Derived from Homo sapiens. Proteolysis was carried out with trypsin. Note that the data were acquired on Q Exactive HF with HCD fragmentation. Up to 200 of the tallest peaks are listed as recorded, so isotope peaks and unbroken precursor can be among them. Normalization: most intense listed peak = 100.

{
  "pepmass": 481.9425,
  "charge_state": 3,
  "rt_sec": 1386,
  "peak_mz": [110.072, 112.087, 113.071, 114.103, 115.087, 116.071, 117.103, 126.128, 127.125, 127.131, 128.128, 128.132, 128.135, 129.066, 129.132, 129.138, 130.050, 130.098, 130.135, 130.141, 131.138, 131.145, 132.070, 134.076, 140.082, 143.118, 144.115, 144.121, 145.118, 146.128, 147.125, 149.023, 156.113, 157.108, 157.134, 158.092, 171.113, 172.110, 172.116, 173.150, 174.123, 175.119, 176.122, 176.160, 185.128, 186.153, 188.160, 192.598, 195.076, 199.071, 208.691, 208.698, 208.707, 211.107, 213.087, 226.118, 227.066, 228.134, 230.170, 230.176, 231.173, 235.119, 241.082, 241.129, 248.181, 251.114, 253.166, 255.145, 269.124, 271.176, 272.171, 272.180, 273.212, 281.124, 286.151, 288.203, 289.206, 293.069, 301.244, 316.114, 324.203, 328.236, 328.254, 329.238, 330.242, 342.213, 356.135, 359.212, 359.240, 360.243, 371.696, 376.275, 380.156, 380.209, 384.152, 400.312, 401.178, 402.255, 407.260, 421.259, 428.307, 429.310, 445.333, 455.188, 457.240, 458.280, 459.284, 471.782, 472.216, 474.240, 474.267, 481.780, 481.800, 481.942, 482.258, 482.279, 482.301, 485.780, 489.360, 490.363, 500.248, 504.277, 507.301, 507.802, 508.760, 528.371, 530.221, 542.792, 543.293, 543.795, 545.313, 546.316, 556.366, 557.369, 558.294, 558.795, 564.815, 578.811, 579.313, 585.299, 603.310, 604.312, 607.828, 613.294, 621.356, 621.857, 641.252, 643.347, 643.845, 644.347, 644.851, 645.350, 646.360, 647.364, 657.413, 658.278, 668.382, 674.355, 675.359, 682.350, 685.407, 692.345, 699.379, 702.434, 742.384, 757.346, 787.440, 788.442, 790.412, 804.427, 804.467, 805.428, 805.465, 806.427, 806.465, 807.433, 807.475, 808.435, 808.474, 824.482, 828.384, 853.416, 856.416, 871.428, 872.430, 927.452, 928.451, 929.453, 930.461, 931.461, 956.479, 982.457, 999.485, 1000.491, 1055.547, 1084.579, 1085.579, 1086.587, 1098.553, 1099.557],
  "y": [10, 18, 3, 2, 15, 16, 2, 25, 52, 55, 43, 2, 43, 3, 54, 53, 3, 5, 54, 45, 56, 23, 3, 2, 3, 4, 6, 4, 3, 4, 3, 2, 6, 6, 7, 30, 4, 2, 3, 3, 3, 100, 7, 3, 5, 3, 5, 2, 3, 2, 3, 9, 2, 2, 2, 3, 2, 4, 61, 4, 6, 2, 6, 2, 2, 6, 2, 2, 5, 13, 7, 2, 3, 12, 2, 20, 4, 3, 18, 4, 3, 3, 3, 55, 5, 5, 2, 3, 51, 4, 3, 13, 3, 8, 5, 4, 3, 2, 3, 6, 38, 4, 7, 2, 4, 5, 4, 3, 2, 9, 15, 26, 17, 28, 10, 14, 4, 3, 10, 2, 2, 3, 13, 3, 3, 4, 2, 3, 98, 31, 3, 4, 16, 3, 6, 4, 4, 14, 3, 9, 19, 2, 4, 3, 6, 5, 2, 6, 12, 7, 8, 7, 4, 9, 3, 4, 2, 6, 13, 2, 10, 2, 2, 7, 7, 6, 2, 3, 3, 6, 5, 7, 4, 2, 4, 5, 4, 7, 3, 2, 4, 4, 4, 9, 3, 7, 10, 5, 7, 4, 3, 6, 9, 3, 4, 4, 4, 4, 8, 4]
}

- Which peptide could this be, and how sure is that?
    [TMT6plex]-VVQEREDALR | 99%

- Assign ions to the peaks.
  175.119 is y1; 288.203 is y2; 359.240 is y3; 474.267 is y4; 603.310 is y5; 380.209 is y6++; 508.760 is y8++; 558.294 is y9++; 329.238 is b1; 428.307 is b2; 556.366 is b3; 685.407 is b4; 421.259 is b5++; 485.780 is b6++; 1085.579 is b7; 543.293 is b7++; 578.811 is b8++; 157.108 is y1-H2O; 158.092 is y1-NH3; 271.176 is y2-NH3; 342.213 is y3-NH3; 457.240 is y4-NH3; 585.299 is y5-H2O; 742.384 is y6-NH3; 371.696 is y6-NH3++; 871.428 is y7-NH3; 999.485 is y8-NH3; 500.248 is y8-NH3++; 1098.553 is y9-NH3; 668.382 is b4-NH3; 824.482 is b5-NH3; 301.244 is a1; 400.312 is a2; 528.371 is a3; 657.413 is a4; 481.942 is prec+++; 157.134 is internal AL-CO; 185.128 is internal AL; 228.134 is internal VQ; 286.151 is internal ER; 316.114 is internal EDA; 401.178 is internal RED; 472.216 is internal REDA; 530.221 is internal ERED; 112.087 is imm. R-NH3; 230.170 is tag ion; 126.128 is tag reporter; 127.125 is tag reporter; 127.131 is tag reporter; 128.128 is tag reporter; 128.132 is tag reporter; 128.135 is tag reporter; 129.132 is tag reporter; 129.138 is tag reporter; 130.135 is tag reporter; 130.141 is tag reporter; 131.138 is tag reporter; 131.145 is tag reporter; 176.122 is y1 isotope; 231.173 is tag ion isotope; 272.180 is y2-NH3 isotope; 289.206 is y2 isotope; 330.242 is b1 isotope; 360.243 is y3 isotope; 429.310 is b2 isotope; 482.279 is prec+++ isotope; 543.795 is b7++ isotope; 557.369 is b3 isotope; 558.795 is y9++ isotope; 579.313 is b8++ isotope; 604.312 is y5 isotope; 872.430 is y7-NH3 isotope; 1000.491 is y8-NH3 isotope; 1086.587 is b7 isotope; 1099.557 is y9-NH3 isotope

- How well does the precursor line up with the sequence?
  The calculated m/z comes out at 481.9421, for an error of +0.9 ppm.

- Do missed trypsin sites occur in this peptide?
  1 (after R5).